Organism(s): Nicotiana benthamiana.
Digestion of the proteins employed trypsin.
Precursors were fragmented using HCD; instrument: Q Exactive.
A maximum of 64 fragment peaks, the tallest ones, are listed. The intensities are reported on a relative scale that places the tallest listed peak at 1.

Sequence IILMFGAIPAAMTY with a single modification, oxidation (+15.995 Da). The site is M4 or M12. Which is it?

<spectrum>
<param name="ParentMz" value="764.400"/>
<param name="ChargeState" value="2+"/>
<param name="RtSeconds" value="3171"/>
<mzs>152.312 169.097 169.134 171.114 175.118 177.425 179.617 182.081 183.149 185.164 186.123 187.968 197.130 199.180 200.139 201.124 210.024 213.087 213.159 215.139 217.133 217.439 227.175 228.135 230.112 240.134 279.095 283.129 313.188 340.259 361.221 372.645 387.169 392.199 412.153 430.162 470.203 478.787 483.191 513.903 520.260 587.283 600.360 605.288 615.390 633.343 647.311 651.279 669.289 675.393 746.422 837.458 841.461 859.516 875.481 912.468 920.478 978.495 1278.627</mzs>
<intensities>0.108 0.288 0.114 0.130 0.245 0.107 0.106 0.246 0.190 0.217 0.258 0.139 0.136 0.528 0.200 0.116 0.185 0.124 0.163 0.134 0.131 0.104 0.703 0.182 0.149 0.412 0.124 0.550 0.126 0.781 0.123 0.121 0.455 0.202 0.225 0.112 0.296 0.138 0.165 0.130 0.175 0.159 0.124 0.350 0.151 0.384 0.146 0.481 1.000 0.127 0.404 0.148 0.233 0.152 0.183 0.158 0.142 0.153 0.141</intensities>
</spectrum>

The modification lies on M12, hence IILMFGAIPAAM[+15.9949]TY. Ion(s) y6 at 669.289, b7 at 746.422 and b8 at 859.516: match for M12, no match for M4.

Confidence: almost certain, 99%
Peaks accounted for: 169.097 -> int(PA) | 182.081 -> y1 | 199.180 -> a2 | 227.175 -> b2 | 240.134 -> int(PAA) | 283.129 -> y2 | 340.259 -> b3 | 387.169 -> int(PAAM[+15.9949]) | 392.199 -> int(LMF) | 412.153 -> y3-18 | 430.162 -> y3 | 483.191 -> y4-18 | 600.360 -> b5-18 | 605.288 -> y6-64 | 651.279 -> y6-18 | 669.289 -> y6 | 675.393 -> b6 | 746.422 -> b7 | 859.516 -> b8